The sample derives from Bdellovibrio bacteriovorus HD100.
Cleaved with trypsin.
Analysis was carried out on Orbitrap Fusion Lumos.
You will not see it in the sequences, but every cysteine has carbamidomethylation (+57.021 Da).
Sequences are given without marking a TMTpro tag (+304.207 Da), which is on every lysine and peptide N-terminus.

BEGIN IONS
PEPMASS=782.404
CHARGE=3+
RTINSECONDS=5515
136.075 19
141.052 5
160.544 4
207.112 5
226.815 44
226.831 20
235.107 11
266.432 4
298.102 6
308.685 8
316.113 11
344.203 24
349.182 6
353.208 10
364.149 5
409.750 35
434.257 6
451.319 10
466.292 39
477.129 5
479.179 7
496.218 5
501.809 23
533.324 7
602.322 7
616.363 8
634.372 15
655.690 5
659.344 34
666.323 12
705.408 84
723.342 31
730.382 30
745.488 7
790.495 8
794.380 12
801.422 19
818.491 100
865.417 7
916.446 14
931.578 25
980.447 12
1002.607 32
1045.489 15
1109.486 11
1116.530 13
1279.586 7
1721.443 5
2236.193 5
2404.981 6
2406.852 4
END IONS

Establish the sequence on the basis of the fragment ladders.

Taking the precursor at m/z 782.404 with its charge of 3+, we get a neutral mass of 2344.190 Da.

y series (read from the C-terminus; start 19.018, water plus a proton):
y? 349.182: +330.164 = a stretch that the mass alone does not identify
y? 496.218: +147.036 = M(+15.99)
y? 666.323: +170.105 = possibly A + V, or G + L/I (order not shown)
y? 723.342: +57.019 = G
y? 794.380: +71.038 = A
y? 865.417: +71.037 = A
y? 980.447: +115.030 = D
y? 1109.486: +129.039 = E
MH+ exceeds the last y ion by 1235.71, corresponding to a stretch that the mass alone does not identify

We read the b series from the N-terminus, starting from a proton (1.007):
b1 434.257: +433.250 = E with the terminal +304.21
b2 533.324: +99.067 = V
b3 634.372: +101.048 = T
b4 705.408: +71.036 = A
b5 818.491: +113.083 = L/I
b6 931.578: +113.087 = L/I
b7 1002.607: +71.029 = A

From b 1002.607, y 1109.486 and the neutral mass: 234.11 = possibly A + Y, or F + S, or H + P (order not shown)

That gives EVTALLA[gap 234.11]EDAAG[gap 170.105]M[Oxidation][gap 330.164]; these steps do not settle the rest. Mass does not tell L from I, so L stands for either.

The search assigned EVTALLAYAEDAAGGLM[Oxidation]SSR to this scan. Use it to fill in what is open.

- YA: calculated 234.100, observed 234.11
- GL: calculated 170.106, observed 170.105
- SSR: calculated 330.165, observed 330.164
Calculated mass 2344.191 Da; observed 2344.190 Da.

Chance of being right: 99%
Ions assigned: y3 349.182; y4 496.218; y6 666.323; y7 723.342; y8 794.380; y9 865.417; y10 980.447; y11 1109.486; b1 434.257; b2 533.324; b3 634.372; b4 705.408; b5 818.491; b6 931.578; b7 1002.607; y6-CH4SO 602.322; y7-CH4SO 659.344; y8-CH4SO 730.382; y9-CH4SO 801.422; y10-CH4SO 916.446; y11-CH4SO 1045.489; y12-CH4SO 1116.530; y13-CH4SO 1279.586; b3-H2O 616.363; a5 790.495; internal AY-CO 207.112; internal AY 235.107; internal AED-H2O 298.102; internal AED 316.113; internal YAE 364.149; internal YAED 479.179; imm Y 136.075